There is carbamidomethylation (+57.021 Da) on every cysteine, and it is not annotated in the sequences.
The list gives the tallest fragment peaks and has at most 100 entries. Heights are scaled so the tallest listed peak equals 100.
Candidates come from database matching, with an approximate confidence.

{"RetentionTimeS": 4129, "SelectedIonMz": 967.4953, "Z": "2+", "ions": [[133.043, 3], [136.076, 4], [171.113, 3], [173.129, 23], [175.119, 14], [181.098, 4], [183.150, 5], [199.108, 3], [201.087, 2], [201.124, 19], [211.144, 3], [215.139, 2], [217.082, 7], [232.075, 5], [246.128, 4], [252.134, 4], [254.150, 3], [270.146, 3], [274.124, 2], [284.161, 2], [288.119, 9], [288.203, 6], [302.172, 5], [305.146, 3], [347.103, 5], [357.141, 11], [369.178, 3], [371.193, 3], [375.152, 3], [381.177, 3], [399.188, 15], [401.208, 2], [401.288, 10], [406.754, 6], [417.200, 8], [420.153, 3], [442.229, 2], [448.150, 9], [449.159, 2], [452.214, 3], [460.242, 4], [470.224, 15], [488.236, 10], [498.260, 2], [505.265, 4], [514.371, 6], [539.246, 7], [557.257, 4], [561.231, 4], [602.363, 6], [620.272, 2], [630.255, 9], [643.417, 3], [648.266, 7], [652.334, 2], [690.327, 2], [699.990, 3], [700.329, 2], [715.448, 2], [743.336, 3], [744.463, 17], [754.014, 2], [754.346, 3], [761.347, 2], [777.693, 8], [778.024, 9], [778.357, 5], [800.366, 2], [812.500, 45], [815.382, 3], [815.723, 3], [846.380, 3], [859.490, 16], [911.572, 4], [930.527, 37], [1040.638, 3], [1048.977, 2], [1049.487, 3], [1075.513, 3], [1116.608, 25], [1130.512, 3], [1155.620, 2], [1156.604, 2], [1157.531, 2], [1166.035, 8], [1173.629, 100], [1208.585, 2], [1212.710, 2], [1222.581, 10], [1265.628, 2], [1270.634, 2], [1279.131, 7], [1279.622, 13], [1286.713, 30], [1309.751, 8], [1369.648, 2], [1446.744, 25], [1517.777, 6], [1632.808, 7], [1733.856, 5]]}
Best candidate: SITDACIGWADTEILLR, probability 90%
PTMs: only the fixed ones; Chemical formula: C84H136N22O28S; Calculated mass: 1932.9615 Da; Error: +7.5 ppm; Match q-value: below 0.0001; Protein match: Phospho-2-dehydro-3-deoxyheptonate aldolase (aroG, A0A6L9JM44); Taxon: Photorhabdus laumondii; Observed mass: 1932.976 Da
Explained peaks:
mz,ion
133.04,imm C(cam)
171.11,int(IG)
173.13,a2
175.12,y1
201.12,b2
215.14,int(IT)
217.08,int(TD)
232.08,int(AC)
246.13,int(CI-CO)
274.12,int(CI)
284.16,b3-H2O
288.12,int(TDA)
288.20,y2
302.17,b3
347.10,int(DAC)
399.19,b4-H2O
401.21,int(ITDA)
401.29,y3
417.20,b4
448.15,int(TDAC)
449.16,int(TDAC)+i
460.24,a5
470.22,b5-H2O
488.24,b5
514.37,y4
620.27,a6
630.26,b6-H2O
643.42,y5
648.27,b6
743.34,b7-H2O
744.46,y6
761.35,b7
800.37,b8-H2O
859.49,y7
930.53,y8
1116.61,y9
1155.62,y10-H2O
1156.60,y10-NH3
1173.63,y10
1286.71,y11
1446.74,y12
1517.78,y13
1632.81,y14
1733.86,y15
Further peaks fit a co-eluting peptide: FGEDLFHTKPLEEEAESHYALIPTAEVPITNLVR, charge 4, m/z 967.25; its peaks: y5 602.36, y6 715.45, y7 812.50, b7 846.38, y8 911.57, b9 1075.51, y11 1212.71, y12 1309.75

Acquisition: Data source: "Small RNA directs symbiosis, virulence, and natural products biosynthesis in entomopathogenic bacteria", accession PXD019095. Sample origin: Photorhabdus laumondii. Protein cleavage by trypsin. Measurements were performed with Q Exactive as the instrument.